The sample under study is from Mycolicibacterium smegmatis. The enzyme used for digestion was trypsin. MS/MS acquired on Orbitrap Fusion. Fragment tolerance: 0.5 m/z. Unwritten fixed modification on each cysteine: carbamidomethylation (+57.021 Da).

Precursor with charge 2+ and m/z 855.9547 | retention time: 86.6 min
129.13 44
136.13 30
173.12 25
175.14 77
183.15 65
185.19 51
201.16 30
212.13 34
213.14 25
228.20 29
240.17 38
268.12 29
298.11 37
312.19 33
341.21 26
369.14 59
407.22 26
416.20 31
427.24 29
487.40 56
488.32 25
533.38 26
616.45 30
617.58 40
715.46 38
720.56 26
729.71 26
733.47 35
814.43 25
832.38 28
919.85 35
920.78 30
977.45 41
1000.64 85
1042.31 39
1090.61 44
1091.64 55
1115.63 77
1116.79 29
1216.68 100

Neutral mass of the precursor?
The m/z less the proton mass (1.00728), all multiplied by 2, is 1709.895 Da.

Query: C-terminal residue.
Arginine, i.e. R.

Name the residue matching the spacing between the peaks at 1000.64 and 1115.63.
The difference is 114.99, which corresponds to aspartate (D), residue mass 115.03.

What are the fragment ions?
  175.14 y1 +R
  416.20 y4 +AGL
  487.40 y5 +A
  715.46 y7 +ID
  814.43 y8 +V
  1000.64 y10 +GE
  1115.63 y11 +D
  1216.68 y12 +T
  228.20 b3 +GLG
  1091.64 b12-H2O
  1116.79 y11 13C

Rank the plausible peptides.
GLGGPLTDGEVIDAAGLR
P(correct): 99%

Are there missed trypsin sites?
No site was missed.

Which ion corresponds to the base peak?
That peak, m/z 1216.68, is y12: the last 12 residues (TDGEVIDAAGLR), charge 1+.

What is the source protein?
Hydrolase (Beta-lactamase-like) (MSMEI_6030, I7GA94), residues 107 to 124.